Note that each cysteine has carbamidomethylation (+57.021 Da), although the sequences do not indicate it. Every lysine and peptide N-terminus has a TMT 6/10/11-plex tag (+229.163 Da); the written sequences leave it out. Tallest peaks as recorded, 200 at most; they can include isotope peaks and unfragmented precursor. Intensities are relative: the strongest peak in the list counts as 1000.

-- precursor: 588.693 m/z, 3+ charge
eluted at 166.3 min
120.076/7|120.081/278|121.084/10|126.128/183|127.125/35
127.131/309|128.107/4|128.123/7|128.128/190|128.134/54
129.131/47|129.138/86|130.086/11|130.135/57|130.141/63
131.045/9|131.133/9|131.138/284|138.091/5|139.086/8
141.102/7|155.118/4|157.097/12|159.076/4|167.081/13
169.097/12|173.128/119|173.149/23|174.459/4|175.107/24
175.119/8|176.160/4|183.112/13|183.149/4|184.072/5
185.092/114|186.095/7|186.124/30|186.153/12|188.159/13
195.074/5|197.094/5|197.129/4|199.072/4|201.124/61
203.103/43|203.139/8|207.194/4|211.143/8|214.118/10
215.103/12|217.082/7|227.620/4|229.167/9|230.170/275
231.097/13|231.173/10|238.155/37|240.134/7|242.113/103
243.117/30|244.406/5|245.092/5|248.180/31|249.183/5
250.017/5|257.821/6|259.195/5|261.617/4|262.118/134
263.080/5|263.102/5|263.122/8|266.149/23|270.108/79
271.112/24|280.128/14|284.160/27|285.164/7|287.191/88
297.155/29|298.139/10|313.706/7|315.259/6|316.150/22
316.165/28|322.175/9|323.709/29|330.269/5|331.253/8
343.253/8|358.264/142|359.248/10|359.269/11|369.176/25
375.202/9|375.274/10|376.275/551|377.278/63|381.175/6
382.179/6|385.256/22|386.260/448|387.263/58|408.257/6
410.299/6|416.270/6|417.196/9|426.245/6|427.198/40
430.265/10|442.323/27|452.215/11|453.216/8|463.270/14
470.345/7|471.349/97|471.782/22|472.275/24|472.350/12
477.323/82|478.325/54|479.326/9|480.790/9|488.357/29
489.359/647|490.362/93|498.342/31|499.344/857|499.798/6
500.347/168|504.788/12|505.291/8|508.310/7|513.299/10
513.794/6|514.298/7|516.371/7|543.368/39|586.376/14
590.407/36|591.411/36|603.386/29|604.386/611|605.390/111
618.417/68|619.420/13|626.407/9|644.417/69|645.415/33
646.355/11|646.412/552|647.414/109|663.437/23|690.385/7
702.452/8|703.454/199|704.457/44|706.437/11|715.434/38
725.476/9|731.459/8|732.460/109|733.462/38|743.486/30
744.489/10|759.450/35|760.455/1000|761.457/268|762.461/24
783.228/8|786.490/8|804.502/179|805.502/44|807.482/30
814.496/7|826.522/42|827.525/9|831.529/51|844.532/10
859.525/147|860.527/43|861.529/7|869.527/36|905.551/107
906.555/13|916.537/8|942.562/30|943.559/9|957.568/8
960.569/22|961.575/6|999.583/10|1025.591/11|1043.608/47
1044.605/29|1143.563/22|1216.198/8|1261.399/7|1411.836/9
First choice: GVIFNVTTVDLK [99%]
Molecular formula: C76[13C]8H140N16[15N]2O22
Share of listed intensity explained: 83%
Backbone bonds with an ion: 11 of 11
From protein: Chloride intracellular channel protein 6 (CLIC6, Q96NY7)
Protein positions: 501-512
Taxon: Homo sapiens
Neutral mass: 1763.057 Da
Stretches of unproven order: none
Marked peaks: {"760.455": "b5", "499.344": "b3", "489.359": "y2", "604.386": "y3", "646.412": "b4", "376.275": "y1", "386.260": "b2", "127.131": "reporter", "131.138": "reporter", "120.081": "Imm-F", "230.170": "cleaved tag", "761.457": "b5 iso1", "703.454": "y4", "128.128": "reporter", "126.128": "reporter", "804.502": "y5", "500.347": "b3 iso1", "859.525": "b6", "358.264": "a2", "262.118": "internal FN", "173.128": "internal VT-CO", "185.092": "internal TT-H2O", "605.390": "y3 iso1", "647.414": "b4 iso1", "732.460": "a5", "905.551": "y6", "471.349": "a3", "490.362": "y2 iso1", "287.191": "b1", "129.138": "reporter", "618.417": "a4", "130.141": "reporter", "377.278": "y1 iso1", "201.124": "internal VT", "387.263": "b2 iso1", "130.135": "reporter", "128.134": "reporter", "831.529": "a6", "129.131": "reporter", "1043.608": "b8-H2O", "704.457": "y4 iso1", "805.502": "y5 iso1", "860.527": "b6 iso1", "203.103": "internal TT", "733.462": "a5 iso1", "127.125": "reporter", "186.124": "internal NV-CO", "942.562": "b7-H2O", "1044.605": "b8-H2O iso1", "762.461": "b5 iso2", "175.107": "internal TT-CO", "316.150": "internal TVD", "960.569": "b7", "586.376": "y3-H2O", "906.555": "y6 iso1", "619.420": "a4 iso1", "183.112": "internal VT-H2O", "472.350": "a3 iso1", "215.103": "internal VD", "359.269": "a2 iso1", "121.084": "Imm-F iso1", "214.118": "internal NV", "298.139": "internal TVD-H2O", "359.248": "y1-NH3", "231.173": "cleaved tag iso1", "943.559": "b7-H2O iso1", "375.202": "internal IFN", "131.133": "reporter", "417.196": "internal TTVD", "263.122": "internal FN iso1", "786.490": "y5-H2O", "128.123": "reporter", "186.095": "internal TT-H2O iso1", "861.529": "b6 iso2", "961.575": "b7 iso1", "259.195": "a1"}

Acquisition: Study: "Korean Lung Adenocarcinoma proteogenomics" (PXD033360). Sample organism: Homo sapiens. The sample: material: lung tissue; clinical group: never-smoker lung adenocarcinoma without EGFR or ALK alteration; extract: tryptic peptides, high-pH reversed-phase fraction, global proteome; fraction: 22. The protease used was trypsin. Instrument = Q Exactive; fragmentation = HCD.